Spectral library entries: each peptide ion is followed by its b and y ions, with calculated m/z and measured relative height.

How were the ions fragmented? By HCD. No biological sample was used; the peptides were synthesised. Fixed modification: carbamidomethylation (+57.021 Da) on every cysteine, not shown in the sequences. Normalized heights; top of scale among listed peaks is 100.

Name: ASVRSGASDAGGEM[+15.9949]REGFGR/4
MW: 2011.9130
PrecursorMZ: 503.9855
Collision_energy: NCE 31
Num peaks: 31
159.076 14 b2
175.119 3 y1
232.140 1 y2
279.653 1 b6²⁺
315.172 3 b7²⁺
352.163 1 y9³⁺
358.688 2 b8²⁺
361.191 2 y6²⁺
371.170 2 y10³⁺
394.849 3 y11³⁺
414.246 3 b4
416.201 9 b9²⁺
434.708 10 y7²⁺
436.230 6 y4
451.720 1 b10²⁺
499.230 4 y8²⁺
501.278 2 b5
527.740 24 y9²⁺
556.251 100 y10²⁺
558.299 14 b6
565.273 4 y5
585.932 5 y17³⁺
591.770 51 y11²⁺
618.955 22 y18³⁺
629.337 28 b7
647.966 24 y19³⁺
649.283 23 y12²⁺
692.799 8 y13²⁺
716.369 9 b8
831.396 33 b9
902.433 2 b10

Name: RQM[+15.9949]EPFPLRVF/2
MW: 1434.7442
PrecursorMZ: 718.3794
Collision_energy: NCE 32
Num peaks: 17
166.086 19 y1
265.155 13 y2
285.167 7 b2
403.187 3 b6²⁺
421.256 9 y3
432.202 4 b3
451.713 4 b7²⁺
561.245 36 b4
586.306 61 b9²⁺
631.393 14 y5
635.840 17 b10²⁺
805.366 57 b6
875.514 100 y7
1004.556 16 y8
1015.503 9 b8
1151.592 4 y9
1279.650 7 y10

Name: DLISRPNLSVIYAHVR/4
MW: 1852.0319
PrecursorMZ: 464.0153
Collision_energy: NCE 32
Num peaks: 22
175.119 11 y1
206.127 8 y3²⁺
229.118 29 b2
241.645 6 y4²⁺
274.187 6 y2
323.177 18 y5²⁺
342.202 2 b3
379.719 16 y6²⁺
411.246 24 y3
429.253 3 y7²⁺
472.769 3 y8²⁺
482.283 51 y4
504.620 10 y13³⁺
542.314 8 y14³⁺
585.336 4 b5
586.333 1 y10²⁺
645.347 100 y5
756.426 9 y13²⁺
758.431 46 y6
857.499 12 y7
869.510 3 y15²⁺
944.531 4 y8

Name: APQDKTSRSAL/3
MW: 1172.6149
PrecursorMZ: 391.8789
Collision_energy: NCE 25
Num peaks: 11
132.102 4 y1
169.097 6 b2
381.727 4 y7²⁺
439.241 6 y8²⁺
486.249 12 b9²⁺
503.270 31 y9²⁺
521.767 6 b10²⁺
533.304 8 y5
551.796 100 y10²⁺
634.352 6 y6
877.474 4 y8

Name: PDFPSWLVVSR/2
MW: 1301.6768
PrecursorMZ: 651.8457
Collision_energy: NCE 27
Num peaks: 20
175.119 2 y1
213.087 57 b2
262.151 5 y2
360.155 40 b3
361.219 7 y3
457.208 3 b4
460.288 7 y4
472.272 12 y8²⁺
544.240 2 b5
545.806 30 y9²⁺
573.372 12 y5
730.320 2 b6
759.451 7 y6
843.404 2 b7
846.483 17 y7
942.472 2 b8
943.536 100 y8
1041.540 1 b9
1090.604 19 y9
1205.631 12 y10

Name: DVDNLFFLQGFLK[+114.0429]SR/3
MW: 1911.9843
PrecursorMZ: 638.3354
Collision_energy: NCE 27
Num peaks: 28
175.119 4 y1
215.103 40 b2
262.151 23 y2
309.190 4 y4²⁺
330.130 12 b3
382.724 5 y5²⁺
411.235 7 y6²⁺
444.173 13 b4
475.264 11 y7²⁺
504.289 29 y3
531.806 18 y8²⁺
557.257 21 b5
605.341 22 y9²⁺
617.373 33 y4
678.875 47 y10²⁺
704.325 8 b6
735.417 17 y11²⁺
764.441 20 y5
792.438 11 y12²⁺
821.463 100 y6
849.952 42 y13²⁺
851.393 7 b7
949.521 77 y7
964.477 3 b8
1062.605 32 y8
1149.557 2 b10
1209.674 28 y9
1356.742 9 y10

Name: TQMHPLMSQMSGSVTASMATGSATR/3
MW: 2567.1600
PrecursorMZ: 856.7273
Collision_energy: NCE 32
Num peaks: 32
175.119 11 y1
230.114 11 b2
276.167 4 y2
347.204 6 y3
361.154 3 b3
434.236 8 y4
491.257 34 y5
498.213 21 b4
527.744 10 b9²⁺
592.305 43 y6
636.780 4 b11²⁺
663.342 68 y7
708.350 11 b6
708.807 10 b13²⁺
794.383 40 y8
808.865 6 b15²⁺
839.390 26 b7
865.396 3 y18²⁺
881.415 89 y9
926.422 9 b8
952.452 56 y10
1053.499 100 y11
1054.481 65 b9
1152.568 15 y12
1185.521 17 b10
1239.600 6 y13
1272.553 6 b11
1296.621 9 y14
1329.575 5 b12
1383.653 8 y15
1416.607 7 b13
1515.675 3 b14